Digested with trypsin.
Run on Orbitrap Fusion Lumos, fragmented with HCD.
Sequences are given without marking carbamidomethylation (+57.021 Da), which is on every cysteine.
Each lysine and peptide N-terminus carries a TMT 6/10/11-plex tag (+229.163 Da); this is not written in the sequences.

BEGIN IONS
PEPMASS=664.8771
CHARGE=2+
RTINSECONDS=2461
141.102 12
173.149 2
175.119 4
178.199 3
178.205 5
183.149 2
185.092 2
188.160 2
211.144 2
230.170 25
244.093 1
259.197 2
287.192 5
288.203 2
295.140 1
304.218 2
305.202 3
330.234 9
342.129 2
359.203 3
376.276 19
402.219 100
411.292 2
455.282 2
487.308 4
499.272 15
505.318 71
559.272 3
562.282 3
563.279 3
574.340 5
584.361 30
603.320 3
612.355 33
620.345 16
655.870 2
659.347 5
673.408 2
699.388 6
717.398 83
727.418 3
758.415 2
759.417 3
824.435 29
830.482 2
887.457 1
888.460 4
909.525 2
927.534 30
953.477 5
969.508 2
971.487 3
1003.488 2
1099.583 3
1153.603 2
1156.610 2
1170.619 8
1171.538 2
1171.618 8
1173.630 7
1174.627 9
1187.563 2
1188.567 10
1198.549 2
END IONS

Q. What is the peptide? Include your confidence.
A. GDPIPN[+0.9840]EK [99%]

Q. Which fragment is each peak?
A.
* 376.276 = y1+
* 505.318 = y2+
* 620.345 = y3+
* 717.398 = y4+
* 359.203 = y4++
* 830.482 = y5+
* 927.534 = y6+
* 287.192 = b1+
* 402.219 = b2+
* 499.272 = b3+
* 612.355 = b4+
* 824.435 = b6+
* 953.477 = b7+
* 487.308 = y2-H2O+
* 603.320 = y3-NH3+
* 699.388 = y4-H2O+
* 909.525 = y6-H2O+
* 259.197 = a1+
* 584.361 = a4+
* 655.870 = precursor-H2O++
* 183.149 = internal PI-CO
* 211.144 = internal PI
* 342.129 = internal PN[+0.9840]E
* 230.170 = whole tag

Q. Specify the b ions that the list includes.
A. b1, b2, b3, b4, b6 and b7.